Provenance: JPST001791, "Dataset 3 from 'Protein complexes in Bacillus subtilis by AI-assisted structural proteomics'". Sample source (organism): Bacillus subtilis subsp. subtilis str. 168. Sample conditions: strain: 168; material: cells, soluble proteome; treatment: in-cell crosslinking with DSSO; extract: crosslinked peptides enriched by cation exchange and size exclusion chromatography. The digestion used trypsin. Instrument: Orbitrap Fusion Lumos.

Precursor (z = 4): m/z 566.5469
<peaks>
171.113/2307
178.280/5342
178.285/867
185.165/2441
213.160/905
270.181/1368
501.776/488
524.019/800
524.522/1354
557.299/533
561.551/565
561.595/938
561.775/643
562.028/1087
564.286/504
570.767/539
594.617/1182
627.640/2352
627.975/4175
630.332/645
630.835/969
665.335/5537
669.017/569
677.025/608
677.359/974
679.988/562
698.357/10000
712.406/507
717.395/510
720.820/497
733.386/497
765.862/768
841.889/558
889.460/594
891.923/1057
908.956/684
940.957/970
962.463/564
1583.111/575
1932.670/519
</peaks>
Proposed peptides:
  AVVIVVNKWDAVDKDESTM[+15.9949]K | 90%
Mods: oxidation on M19
Calculated mass: 2262.1566 Da
Precursor error: +0.8 ppm
Explained intensity: 61%
Bonds covered: 6 of 19
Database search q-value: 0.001
Organism: Bacillus subtilis
Neutral mass: 2262.158 Da
Annotation:
ion	m/z
b_2	171.113
int(VI-CO)	185.165
int(VI)	213.160
b_3	270.181
y_18++++	524.019
y_14+++	561.595
y_15+++	594.617
y_16+++	627.640
y_16+++ 13C	627.975
y_17+++	665.335
y_18+++	698.357
y_12++	720.820
y_14++	841.889
y_16-CH4SO++	908.956
y_16++	940.957